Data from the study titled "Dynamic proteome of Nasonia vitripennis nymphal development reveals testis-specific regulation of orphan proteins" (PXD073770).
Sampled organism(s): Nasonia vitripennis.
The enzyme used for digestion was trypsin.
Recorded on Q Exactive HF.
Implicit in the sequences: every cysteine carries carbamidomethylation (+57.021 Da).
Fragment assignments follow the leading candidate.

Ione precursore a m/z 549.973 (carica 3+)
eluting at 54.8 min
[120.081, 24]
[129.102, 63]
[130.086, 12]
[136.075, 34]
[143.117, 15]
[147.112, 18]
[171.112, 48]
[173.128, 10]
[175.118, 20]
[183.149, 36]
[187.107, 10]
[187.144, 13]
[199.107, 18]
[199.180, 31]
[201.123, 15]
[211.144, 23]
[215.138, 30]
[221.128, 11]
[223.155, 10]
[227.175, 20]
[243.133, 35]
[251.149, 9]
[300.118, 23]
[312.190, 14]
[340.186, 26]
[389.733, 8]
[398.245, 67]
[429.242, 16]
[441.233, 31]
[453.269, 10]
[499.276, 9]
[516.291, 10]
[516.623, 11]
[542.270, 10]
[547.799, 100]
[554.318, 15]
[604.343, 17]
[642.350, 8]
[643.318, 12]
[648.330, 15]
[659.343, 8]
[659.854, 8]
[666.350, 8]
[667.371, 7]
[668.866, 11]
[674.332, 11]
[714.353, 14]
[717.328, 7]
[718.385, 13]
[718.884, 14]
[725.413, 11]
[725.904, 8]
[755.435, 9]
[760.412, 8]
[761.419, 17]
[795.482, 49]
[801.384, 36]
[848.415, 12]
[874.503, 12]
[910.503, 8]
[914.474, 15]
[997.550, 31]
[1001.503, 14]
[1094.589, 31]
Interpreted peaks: y1-H2O at 129.102, y1-NH3 at 130.086, y1 at 147.112, a2 at 171.112, PL-CO internal at 183.149, b2 at 199.107, PL internal at 211.144, LE-CO internal at 215.138, LE internal at 243.133, PSD internal at 300.118, b3 at 312.190, PLE internal at 340.186, y7-NH3^2 at 389.733, y7^2 at 398.245, y4 at 429.242, b4 at 441.233, PLEI internal at 453.269, y9^2 at 499.276, y14^3 at 516.291, y14^3 13C at 516.623, y10^2 at 547.799, b5 at 554.318, y11^2 at 604.343, y12-H2O^2 at 659.854, y12^2 at 668.866, y13^2 at 725.413, y7 at 795.482, y8 at 910.503, y9 at 997.550, y10 at 1094.589
Top hit: TPLEIPSDPLRPGQK [very strong, 99%]
Backbone bonds with an ion: 10 of 14 | Precursor neutral mass: 1646.897 Da | Order taken from the database: P9-R11, P12-Q14
Looks chimeric with: VSLSATGFYR, 2+, precursor 550.79. Ions: y1 at 175.118, b2 at 187.107, y4 at 542.270, y5 at 643.318, y6 at 714.353, y7 at 801.384, y8 at 914.474, y9 at 1001.503